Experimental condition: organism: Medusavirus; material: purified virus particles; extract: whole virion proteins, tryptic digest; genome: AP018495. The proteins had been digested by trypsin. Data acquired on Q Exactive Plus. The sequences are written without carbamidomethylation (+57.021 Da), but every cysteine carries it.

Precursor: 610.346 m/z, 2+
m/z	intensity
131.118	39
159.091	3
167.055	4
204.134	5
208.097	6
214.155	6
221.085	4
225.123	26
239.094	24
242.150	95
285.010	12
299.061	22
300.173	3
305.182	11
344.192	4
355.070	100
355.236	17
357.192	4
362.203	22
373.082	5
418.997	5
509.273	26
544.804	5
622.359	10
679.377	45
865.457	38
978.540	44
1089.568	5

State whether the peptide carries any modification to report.
No modification to report.

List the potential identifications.
LQLWGLFGTGK
Probability correct: 99%
Alternatives: none

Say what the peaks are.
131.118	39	?
159.091	3	W immonium
167.055	4	?
204.134	5	y2
208.097	6	?
214.155	6	a2
221.085	4	?
225.123	26	b2-NH3
239.094	24	?
242.150	95	b2
285.010	12	?
299.061	22	?
300.173	3	internal-LW
305.182	11	y3
344.192	4	y4-H2O
355.070	100	?
355.236	17	b3
357.192	4	internal-LWG
362.203	22	y4
373.082	5	?
418.997	5	?
509.273	26	y5
544.804	5	?
622.359	10	y6
679.377	45	y7
865.457	38	y8
978.540	44	y9
1089.568	5	y10-NH3

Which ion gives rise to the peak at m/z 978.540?
Identity of m/z 978.540: y9 - the last 9 residues (LWGLFGTGK), charge 1+.